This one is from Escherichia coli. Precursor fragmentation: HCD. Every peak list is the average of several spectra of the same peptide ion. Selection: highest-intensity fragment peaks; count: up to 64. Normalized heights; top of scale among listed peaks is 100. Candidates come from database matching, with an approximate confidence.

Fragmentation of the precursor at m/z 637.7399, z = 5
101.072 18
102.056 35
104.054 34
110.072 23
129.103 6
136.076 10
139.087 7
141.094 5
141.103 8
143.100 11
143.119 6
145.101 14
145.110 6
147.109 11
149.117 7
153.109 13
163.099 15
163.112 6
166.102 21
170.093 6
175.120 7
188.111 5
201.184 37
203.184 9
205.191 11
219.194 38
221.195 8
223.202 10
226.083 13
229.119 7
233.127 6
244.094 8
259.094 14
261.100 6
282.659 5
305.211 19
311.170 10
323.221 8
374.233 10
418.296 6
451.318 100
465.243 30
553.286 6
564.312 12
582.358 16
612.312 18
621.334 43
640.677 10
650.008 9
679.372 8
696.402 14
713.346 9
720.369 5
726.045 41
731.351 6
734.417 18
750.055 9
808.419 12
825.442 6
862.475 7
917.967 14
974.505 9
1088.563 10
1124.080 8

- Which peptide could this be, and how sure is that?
  [iTRAQ8plex]-C[Carbamidomethyl]VGIQNEQLVHHDIIDAIENMK[iTRAQ8plex]
Probability: 99%

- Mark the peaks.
  101.072 imm Q, 102.056 imm E, 104.054 imm M, 110.072 imm H, 226.083 int NE-H2O, 229.119 int DI, 244.094 int NE, 305.211 tag ion, 451.318 y1, 465.243 b1, 564.312 b2, 582.358 y2, 612.312 b13³⁺, 621.334 b3, 650.008 b14³⁺, 679.372 y3-NH3, 696.402 y3, 726.045 b16³⁺, 734.417 b4, 808.419 y4-NH3, 825.442 y4, 862.475 b5, 917.967 b13²⁺, 974.505 b14²⁺, 1088.563 b16²⁺, 1124.080 b17²⁺

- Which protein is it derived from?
  ATP-dependent 6-phosphofructokinase isozyme 1 (pfkA, P0A796), residues 284 to 305.

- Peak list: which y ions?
  y1, y2, y3 and y4.